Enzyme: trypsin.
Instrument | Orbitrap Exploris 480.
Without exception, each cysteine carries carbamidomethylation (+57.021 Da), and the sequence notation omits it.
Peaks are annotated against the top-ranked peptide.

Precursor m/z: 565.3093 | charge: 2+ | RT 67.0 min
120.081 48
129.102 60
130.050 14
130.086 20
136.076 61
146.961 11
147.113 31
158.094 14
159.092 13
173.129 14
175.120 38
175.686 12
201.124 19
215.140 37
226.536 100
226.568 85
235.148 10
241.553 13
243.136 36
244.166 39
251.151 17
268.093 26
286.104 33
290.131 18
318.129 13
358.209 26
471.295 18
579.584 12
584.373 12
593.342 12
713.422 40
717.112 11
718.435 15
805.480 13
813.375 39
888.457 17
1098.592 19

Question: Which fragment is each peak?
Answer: {"y1+": 147.113, "y2+": 244.166, "y3+": 358.209, "y4+": 471.295, "y5+": 584.373, "y6+": 713.422, "b1+": 130.050, "y1-H2O+": 129.102, "y1-NH3+": 130.086, "b3-H2O+": 286.104}

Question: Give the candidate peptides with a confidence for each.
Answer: [+42.0106]-SSSIELINPK (prob. 99%)

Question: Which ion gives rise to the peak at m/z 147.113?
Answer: The m/z 147.113 peak is y1+, meaning the last residue (K), charge 1+.